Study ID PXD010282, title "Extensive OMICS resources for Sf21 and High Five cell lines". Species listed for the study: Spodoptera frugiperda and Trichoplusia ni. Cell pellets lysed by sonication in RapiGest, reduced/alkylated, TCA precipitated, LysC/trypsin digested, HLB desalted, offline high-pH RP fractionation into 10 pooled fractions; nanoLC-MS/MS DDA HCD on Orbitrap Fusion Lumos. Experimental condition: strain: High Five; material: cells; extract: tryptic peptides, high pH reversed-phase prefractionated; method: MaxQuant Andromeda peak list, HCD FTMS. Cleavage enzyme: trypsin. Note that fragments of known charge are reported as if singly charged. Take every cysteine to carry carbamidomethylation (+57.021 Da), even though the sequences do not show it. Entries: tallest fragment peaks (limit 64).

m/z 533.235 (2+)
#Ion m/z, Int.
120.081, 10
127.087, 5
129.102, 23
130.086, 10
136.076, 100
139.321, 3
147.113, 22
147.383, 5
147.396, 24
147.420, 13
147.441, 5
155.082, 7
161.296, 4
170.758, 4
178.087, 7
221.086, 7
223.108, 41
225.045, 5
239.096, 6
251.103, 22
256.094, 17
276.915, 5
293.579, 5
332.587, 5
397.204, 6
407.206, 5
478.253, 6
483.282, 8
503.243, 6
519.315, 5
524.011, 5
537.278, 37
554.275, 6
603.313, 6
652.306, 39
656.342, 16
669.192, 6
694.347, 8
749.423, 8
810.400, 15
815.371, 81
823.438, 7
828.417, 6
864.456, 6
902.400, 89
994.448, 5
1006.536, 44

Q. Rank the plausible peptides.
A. YSYDTFNR, probability 95%

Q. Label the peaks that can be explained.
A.
120.081	Imm-F
136.076	Imm-Y
223.108	a2
251.103	b2
537.278	y4
652.306	y5
815.371	y6
902.400	y7

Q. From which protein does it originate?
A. Melanotransferrin (LOC113495295, A0A7E5VN77, Trichoplusia ni), residues 370 to 377.